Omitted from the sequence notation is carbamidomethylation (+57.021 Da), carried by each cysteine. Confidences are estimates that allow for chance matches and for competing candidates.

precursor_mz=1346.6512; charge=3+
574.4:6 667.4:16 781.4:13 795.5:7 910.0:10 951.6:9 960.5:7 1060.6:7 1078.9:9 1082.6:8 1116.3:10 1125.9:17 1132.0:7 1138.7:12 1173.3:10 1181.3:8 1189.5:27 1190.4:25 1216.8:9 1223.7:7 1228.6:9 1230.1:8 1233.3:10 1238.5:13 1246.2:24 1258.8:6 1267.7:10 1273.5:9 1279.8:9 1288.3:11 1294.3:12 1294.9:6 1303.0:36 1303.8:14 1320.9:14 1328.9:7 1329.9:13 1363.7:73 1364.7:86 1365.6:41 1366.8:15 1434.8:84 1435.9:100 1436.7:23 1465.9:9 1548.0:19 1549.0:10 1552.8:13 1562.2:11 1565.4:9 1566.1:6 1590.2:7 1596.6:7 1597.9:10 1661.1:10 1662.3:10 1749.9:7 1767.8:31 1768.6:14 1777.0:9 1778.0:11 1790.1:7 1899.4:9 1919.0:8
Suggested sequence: IKPFYMQPN[Deamidated]PENEETVLCADLIAPEGYGEIIGGSER (very low) / IKPFYMQPNPEN[Deamidated]EETVLCADLIAPEGYGEIIGGSER (very low) / IKPFYMQPNPENEETVLCADLIAPEGYGEIIGGSER at M+1 (very low) / IKPFYMQ[Deamidated]PNPENEETVLCADLIAPEGYGEIIGGSER (very low)
Precursor neutral mass: 4036.932 Da
Fragment assignments for the first candidate: 1363.7 -> y13, 1434.8 -> y14, 1548.0 -> y15, 1661.1 -> y16, 1060.6 -> y20²⁺, 1566.1 -> y29²⁺, 1777.0 -> y32²⁺, 795.5 -> b13²⁺, 1919.0 -> b16, 1132.0 -> b19²⁺, 1246.2 -> b21²⁺, 1303.0 -> b22²⁺, 1590.2 -> b28²⁺, 1767.8 -> b31²⁺, 1328.9 -> b11-H2O, 1549.0 -> y15 iso1

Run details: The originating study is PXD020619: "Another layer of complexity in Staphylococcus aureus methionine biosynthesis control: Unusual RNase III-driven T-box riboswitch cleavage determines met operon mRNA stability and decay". The sample originates from Staphylococcus aureus subsp. aureus str. Newman. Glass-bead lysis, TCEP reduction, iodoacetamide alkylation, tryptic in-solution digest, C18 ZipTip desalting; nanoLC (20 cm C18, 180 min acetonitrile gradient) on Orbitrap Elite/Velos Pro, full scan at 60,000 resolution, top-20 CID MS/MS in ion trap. The peptides come from proteins digested with trypsin. The fragments were produced by CID. Expect fragment mass errors of up to 0.5 m/z.